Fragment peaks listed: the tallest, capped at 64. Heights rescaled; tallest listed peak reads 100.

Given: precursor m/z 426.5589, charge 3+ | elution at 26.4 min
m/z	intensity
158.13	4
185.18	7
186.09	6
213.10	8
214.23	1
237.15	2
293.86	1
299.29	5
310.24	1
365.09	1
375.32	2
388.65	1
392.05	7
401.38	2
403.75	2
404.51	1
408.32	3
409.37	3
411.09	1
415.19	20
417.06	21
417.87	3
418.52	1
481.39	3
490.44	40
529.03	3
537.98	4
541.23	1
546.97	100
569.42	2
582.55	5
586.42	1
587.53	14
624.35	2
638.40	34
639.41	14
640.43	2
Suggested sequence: NALETYASRPR (0.99)
PTMs: none | Error: +1.9 ppm | Explained intensity: 47% | Stretches of unproven order: E4-T5, Y6-R11
Assignments: 375.32 [y6^2+]; 490.44 [y8^2+ +ET]; 546.97 [y9^2+ +L]; 582.55 [y10^2+ +A]; 299.29 [b3 +NAL]; 481.39 [y8-H2O^2+]

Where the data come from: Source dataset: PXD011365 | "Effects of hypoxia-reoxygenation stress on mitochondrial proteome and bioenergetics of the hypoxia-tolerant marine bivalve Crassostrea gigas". The origin of the sample is Magallana gigas. Sample details: material: gill mitochondria. The enzyme used for digestion was trypsin. The peptide ions were fragmented by CID. Low-resolution MS/MS; allow 0.5 m/z on fragment masses.